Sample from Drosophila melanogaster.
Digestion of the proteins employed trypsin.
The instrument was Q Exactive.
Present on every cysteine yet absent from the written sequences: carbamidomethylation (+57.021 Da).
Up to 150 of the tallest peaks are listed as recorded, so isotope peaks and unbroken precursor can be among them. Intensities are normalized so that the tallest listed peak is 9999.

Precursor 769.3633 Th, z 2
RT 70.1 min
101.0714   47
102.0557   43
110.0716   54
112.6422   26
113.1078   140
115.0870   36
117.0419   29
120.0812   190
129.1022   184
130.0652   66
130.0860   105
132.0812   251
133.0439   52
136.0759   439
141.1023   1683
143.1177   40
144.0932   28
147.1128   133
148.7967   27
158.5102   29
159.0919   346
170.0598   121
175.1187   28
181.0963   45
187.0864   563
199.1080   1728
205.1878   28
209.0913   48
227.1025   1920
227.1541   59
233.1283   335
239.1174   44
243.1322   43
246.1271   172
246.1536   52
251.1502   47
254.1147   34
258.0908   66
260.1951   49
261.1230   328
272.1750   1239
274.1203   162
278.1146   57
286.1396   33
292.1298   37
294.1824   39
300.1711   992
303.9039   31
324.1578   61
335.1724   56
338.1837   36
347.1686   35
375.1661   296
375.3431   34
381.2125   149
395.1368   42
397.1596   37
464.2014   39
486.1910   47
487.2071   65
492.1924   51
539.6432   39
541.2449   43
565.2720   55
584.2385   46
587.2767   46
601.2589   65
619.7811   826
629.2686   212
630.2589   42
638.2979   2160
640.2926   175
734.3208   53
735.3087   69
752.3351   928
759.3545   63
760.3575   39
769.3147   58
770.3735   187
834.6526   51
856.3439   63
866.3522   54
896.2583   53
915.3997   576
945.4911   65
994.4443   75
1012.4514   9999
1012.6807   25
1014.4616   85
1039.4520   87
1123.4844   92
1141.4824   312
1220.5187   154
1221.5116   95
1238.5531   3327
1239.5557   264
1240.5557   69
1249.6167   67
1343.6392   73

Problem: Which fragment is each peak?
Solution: 147.1128 (y1) | 294.1824 (y2) | 381.2125 (y3) | 541.2449 (y4) | 638.2979 (y5) | 752.3351 (y6) | 915.3997 (y7) | 1012.4514 (y8) | 1141.4824 (y9) | 1238.5531 (y10) | 619.7811 (y10(2+)) | 300.1711 (b2) | 129.1022 (y1-H2O) | 130.0860 (y1-NH3) | 734.3208 (y6-H2O) | 735.3087 (y6-NH3) | 994.4443 (y8-H2O) | 1123.4844 (y9-H2O) | 1220.5187 (y10-H2O) | 272.1750 (a2) | 199.1080 (PE-CO internal) | 209.0913 (PE-H2O internal) | 227.1025 (PE internal) | 233.1283 (PY-CO internal) | 258.0908 (PC internal) | 261.1230 (PY internal) | 278.1146 (YN internal) | 324.1578 (PEP internal) | 375.1661 (PYN internal) | 395.1368 (CSF internal) | 492.1924 (PCSF internal) | 601.2589 (PEPYN internal) | 102.0557 (E immonium) | 120.0812 (F immonium) | 133.0439 (C(cam) immonium) | 136.0759 (Y immonium) | 159.0919 (W immonium) | 1221.5116 (y10-H2O isotope) | 1239.5557 (y10 isotope) | 1240.5557 (y10 2nd isotope)

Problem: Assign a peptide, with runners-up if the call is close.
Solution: LWPEPYNPCSFK 98%

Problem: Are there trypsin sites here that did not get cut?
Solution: Zero missed sites.

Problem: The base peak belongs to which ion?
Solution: m/z: 1012.4514 | Ion: y8 | Description: the last 8 residues (PYNPCSFK), charge 1+